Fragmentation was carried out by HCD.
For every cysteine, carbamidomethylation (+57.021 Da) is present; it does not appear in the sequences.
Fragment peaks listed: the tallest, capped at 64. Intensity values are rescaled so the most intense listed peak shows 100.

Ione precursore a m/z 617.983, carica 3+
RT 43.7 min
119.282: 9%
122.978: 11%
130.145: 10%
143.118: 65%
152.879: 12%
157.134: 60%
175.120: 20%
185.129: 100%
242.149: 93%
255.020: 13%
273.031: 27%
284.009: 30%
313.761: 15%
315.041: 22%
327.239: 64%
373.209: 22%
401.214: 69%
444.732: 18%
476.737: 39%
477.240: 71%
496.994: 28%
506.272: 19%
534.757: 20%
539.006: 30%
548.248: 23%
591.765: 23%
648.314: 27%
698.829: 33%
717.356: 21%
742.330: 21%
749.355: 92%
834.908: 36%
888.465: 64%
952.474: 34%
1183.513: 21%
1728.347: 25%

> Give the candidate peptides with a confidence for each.
LAGITTLDDPLGHM(ox)PER
Confidence in the match: 0.99
Lower-ranked matches: n/a

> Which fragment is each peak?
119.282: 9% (unknown)
122.978: 11% (unknown)
130.145: 10% (unknown)
143.118: 65% (unknown)
152.879: 12% (unknown)
157.134: 60% (a2)
175.120: 20% (y1)
185.129: 100% (b2)
242.149: 93% (b3)
255.020: 13% (unknown)
273.031: 27% (unknown)
284.009: 30% (unknown)
313.761: 15% (unknown)
315.041: 22% (unknown)
327.239: 64% (unknown)
373.209: 22% (internal GITT)
401.214: 69% (y3)
444.732: 18% (unknown)
476.737: 39% (y8++)
477.240: 71% (unknown)
496.994: 28% (unknown)
506.272: 19% (unknown)
534.757: 20% (unknown)
539.006: 30% (unknown)
548.248: 23% (y4)
591.765: 23% (y10++)
648.314: 27% (unknown)
698.829: 33% (y12++)
717.356: 21% (b14-H2O++)
742.330: 21% (y6)
749.355: 92% (y13++)
834.908: 36% (unknown)
888.465: 64% (y8-CH4SO)
952.474: 34% (y8)
1183.513: 21% (unknown)
1728.347: 25% (unknown)

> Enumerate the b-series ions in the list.
b2 and b3.

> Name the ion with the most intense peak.
You are looking at b2 at m/z 185.129, which corresponds to the first 2 residues (LA), charge 1+.